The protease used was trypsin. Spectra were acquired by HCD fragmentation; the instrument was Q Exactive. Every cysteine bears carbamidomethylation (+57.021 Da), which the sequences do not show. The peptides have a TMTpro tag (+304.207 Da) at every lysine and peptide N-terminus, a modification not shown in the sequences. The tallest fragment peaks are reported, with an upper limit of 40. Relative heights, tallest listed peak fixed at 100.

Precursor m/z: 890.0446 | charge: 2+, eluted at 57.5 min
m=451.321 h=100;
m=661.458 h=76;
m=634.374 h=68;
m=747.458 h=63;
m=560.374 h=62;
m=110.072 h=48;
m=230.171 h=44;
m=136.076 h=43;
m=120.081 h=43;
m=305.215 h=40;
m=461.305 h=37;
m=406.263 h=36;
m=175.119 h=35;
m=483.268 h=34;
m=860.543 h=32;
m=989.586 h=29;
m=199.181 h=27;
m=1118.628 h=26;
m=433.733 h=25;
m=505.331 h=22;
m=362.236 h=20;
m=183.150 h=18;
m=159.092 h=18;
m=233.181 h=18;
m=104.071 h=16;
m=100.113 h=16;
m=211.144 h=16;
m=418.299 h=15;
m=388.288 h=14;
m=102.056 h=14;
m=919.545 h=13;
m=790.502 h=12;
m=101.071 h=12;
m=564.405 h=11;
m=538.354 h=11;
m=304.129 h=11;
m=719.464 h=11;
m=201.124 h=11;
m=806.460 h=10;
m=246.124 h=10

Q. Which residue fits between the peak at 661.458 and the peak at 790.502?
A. The peaks are 129.044 apart, matching glutamate (E) with residue mass 129.043.

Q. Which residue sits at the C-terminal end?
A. Lysine, symbol K.

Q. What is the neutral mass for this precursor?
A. The neutral mass is 1778.075 Da, from (m/z − 1.00728) × 2.

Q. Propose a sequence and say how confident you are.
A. TVELIEEPIK
Reliability: 0.99

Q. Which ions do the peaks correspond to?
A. 451.321 [y1+], 661.458 [y3+], 634.374 [b3+], 747.458 [b4+], 305.215 [intact tag], 406.263 [b1+], 860.543 [b5+], 989.586 [b6+], 1118.628 [b7+], 505.331 [b2+], 183.150 [PI-CO internal], 211.144 [PI internal], 102.056 [immonium E], 919.545 [y5+], 790.502 [y4+], 564.405 [y2+], 719.464 [a4+]

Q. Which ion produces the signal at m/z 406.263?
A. Ion b1+ is the peak at m/z 406.263: the first residue (T), charge 1+.

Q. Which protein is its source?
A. Beta-mannosidase (MANBA, O00462), residues 325 to 334.

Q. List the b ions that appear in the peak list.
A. b1, b2, b3, b4, b5, b6 and b7.